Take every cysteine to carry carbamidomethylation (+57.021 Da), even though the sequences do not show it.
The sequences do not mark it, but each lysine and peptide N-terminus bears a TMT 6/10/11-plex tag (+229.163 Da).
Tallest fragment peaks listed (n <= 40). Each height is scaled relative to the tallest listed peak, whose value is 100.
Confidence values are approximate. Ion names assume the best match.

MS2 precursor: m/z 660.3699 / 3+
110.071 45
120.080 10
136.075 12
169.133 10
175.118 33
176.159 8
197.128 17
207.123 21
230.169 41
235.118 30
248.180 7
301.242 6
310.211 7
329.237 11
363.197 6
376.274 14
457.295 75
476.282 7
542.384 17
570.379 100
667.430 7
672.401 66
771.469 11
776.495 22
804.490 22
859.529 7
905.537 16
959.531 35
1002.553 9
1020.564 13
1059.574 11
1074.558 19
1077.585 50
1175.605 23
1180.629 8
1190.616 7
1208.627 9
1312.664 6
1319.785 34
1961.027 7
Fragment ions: 175.118 [y(1) +R] | 363.197 [y(3) +ST] | 476.282 [y(4) +I] | 672.401 [y(6) +PV] | 771.469 [y(7) +V] | 959.531 [y(9) +GM] | 1074.558 [y(10) +D] | 1175.605 [y(11) +T] | 1312.664 [y(12) +H] | 329.237 [b(1) +V] | 457.295 [b(2) +Q] | 570.379 [b(3) +I] | 667.430 [b(4) +P] | 804.490 [b(5) +H] | 905.537 [b(6) +T] | 1020.564 [b(7) +D] | 1077.585 [b(8) +G] | 1208.627 [b(9) +M] | 1002.553 [b(7)-H2O] | 1059.574 [b(8)-H2O] | 1190.616 [b(9)-H2O] | 301.242 [a(1)] | 542.384 [a(3)] | 776.495 [a(5)] | 1180.629 [a(9)] | 169.133 [internal VP-CO] | 197.128 [internal VP] | 207.123 [internal PH-CO] | 235.118 [internal PH] | 310.211 [internal PVI] | 110.071 [immonium H] | 230.169 [tag ion]
Proposed peptide: VQIPHTDGMVPVISTR (0.99)
Modified residues: only the fixed ones | Error: +0.3 ppm | Explained intensity: 88% | Bond coverage: 13 of 15 | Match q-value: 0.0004 | Protein: Calx-beta domain-containing protein (NEMVEDRAFT_v1g107201, A7S789) | Protein positions: 736-751 | Taxon: Nematostella vectensis | Order not shown by the fragments: P11-V12, S14-T15

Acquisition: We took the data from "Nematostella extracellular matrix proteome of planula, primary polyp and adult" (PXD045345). The sample is from Nematostella vectensis. Conditions of this sample: material: decellularized mesoglea (extracellular matrix). Protease: trypsin. The peptides were measured on Q Exactive.